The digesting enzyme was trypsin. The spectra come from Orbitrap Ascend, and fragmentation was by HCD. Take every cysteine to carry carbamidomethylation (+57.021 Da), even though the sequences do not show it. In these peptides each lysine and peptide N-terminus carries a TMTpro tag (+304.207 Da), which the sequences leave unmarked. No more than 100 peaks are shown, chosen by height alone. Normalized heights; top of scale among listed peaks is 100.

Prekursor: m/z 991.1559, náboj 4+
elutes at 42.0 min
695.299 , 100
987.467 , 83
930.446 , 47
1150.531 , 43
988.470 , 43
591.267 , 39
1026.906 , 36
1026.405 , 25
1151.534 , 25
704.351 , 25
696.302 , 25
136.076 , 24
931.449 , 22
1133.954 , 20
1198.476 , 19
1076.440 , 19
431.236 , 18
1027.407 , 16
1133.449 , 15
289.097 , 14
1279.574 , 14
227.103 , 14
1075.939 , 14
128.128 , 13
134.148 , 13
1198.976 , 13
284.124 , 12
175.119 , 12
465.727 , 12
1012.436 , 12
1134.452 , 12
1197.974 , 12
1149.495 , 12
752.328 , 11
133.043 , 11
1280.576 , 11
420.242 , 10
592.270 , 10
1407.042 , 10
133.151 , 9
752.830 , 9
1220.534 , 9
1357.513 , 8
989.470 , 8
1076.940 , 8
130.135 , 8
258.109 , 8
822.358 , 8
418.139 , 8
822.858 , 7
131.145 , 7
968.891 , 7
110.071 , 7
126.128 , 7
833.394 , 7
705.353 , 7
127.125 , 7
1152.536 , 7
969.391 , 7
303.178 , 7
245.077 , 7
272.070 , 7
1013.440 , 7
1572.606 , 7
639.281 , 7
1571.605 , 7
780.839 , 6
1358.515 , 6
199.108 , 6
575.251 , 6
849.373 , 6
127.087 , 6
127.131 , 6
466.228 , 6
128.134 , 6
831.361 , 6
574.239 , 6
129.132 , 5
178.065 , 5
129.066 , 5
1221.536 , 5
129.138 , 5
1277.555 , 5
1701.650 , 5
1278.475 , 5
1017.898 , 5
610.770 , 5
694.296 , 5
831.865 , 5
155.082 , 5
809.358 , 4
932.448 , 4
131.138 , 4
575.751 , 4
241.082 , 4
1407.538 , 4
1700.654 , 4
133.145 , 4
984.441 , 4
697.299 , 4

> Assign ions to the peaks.
- 110.071: imm(H)
- 126.128: reporter ion
- 127.087: int. PG-CO
- 127.125: reporter ion
- 127.131: reporter ion
- 128.128: reporter ion
- 128.134: reporter ion
- 129.066: int. AG
- 129.132: reporter ion
- 129.138: reporter ion
- 130.135: reporter ion
- 131.138: reporter ion
- 131.145: reporter ion
- 133.043: imm(C(cam))
- 133.145: reporter ion
- 133.151: reporter ion
- 134.148: reporter ion
- 136.076: imm(Y)
- 155.082: int. PG
- 175.119: y1+
- 199.108: int. PE-CO
- 227.103: int. PE
- 245.077: int. DE
- 258.109: int. QE
- 284.124: int. GPE
- 289.097: int. CQ
- 303.178: y2+
- 418.139: int. ECQ
- 420.242: b1+
- 431.236: y4+
- 465.727: y8++
- 466.228: y8++ 13C
- 574.239: y5-NH3+
- 575.251: b7++
- 575.751: b7++ 13C
- 591.267: y5+
- 592.270: y5+ 13C
- 610.770: b8++
- 639.281: b9++
- 695.299: b3+
- 696.302: b3+ 13C
- 697.299: b3+ 13C2
- 704.351: y6+
- 705.353: y6+ 13C
- 752.328: b11++
- 752.830: b11++ 13C
- 780.839: b12++
- 822.358: b13-H2O++
- 822.858: b13-H2O++ 13C
- 831.361: b13++
- 831.865: b13++ 13C
- 833.394: y7+
- 849.373: b5+
- 930.446: y8+
- 931.449: y8+ 13C
- 932.448: y8+ 13C2
- 968.891: b15++
- 969.391: b15++ 13C
- 984.441: a6+
- 987.467: y9+
- 988.470: y9+ 13C
- 989.470: y9+ 13C2
- 1012.436: b6+
- 1013.440: b6+ 13C
- 1026.405: b16++
- 1026.906: b16++ 13C
- 1027.407: b16++ 13C2
- 1075.939: b17++
- 1076.440: b17++ 13C
- 1076.940: b17++ 13C2
- 1133.449: b18++
- 1133.954: b18++ 13C
- 1134.452: b18++ 13C2
- 1149.495: b7+
- 1150.531: y10+
- 1151.534: y10+ 13C
- 1152.536: y10+ 13C2
- 1197.974: b19++
- 1198.476: b19++ 13C
- 1198.976: b19++ 13C2
- 1220.534: b8+
- 1221.536: b8+ 13C
- 1277.555: b9+
- 1279.574: y11+
- 1280.576: y11+ 13C

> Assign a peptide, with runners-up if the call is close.
DCDPGYHAGPEGTCDDVDECQEYGPEICGAQR
Estimated confidence: near certain
Close rivals: nothing close

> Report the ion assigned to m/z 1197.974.
m/z: 1197.974 | Ion: b19++ | Description: the first 19 residues (DCDPGYHAGPEGTCDDVDE), charge 2+

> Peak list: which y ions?
y1, y2, y4, y5, y6, y7, y8, y9, y10 and y11.

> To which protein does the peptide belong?
Latent-transforming growth factor beta-binding protein 4 (LTBP4, Q8N2S1), residues 990 to 1021.